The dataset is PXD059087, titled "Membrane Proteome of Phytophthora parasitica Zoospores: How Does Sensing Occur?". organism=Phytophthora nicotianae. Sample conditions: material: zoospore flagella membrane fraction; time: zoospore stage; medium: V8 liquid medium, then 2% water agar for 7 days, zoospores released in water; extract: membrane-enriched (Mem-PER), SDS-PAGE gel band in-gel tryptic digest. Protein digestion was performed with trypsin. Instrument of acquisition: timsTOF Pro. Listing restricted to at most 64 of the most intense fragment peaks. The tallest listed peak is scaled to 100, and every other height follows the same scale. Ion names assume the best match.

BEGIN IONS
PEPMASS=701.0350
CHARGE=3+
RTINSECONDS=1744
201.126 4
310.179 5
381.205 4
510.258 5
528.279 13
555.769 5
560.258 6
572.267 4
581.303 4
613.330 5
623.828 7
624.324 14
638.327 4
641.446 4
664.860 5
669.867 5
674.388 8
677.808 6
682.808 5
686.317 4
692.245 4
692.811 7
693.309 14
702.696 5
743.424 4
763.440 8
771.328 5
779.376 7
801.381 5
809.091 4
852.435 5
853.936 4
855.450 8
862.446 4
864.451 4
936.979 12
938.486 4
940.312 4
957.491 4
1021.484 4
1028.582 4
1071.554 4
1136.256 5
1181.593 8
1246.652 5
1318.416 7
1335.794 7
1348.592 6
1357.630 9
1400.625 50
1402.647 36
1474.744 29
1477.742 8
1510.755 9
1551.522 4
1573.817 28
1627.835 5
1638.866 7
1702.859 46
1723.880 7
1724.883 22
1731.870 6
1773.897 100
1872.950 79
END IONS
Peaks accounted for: y(9) = 1021.48 | y(11) = 1246.65 | y(11)^2+ = 623.83 | y(13) = 1474.74 | y(14) = 1573.82 | y(15) = 1702.86 | y(16) = 1773.90 | y(17) = 1872.95 | y(17)^2+ = 936.98 | b(8) = 855.45 | y(9)-64 = 957.49 | y(15)-64 = 1638.87 | b(3)-18 = 310.18 | b(5)-18 = 510.26 | a(2) = 201.13
First choice: EVVAEVEVPKELGEM(+15.99)DALK
Assignment confidence: uncertain
Alternative assignments: nothing close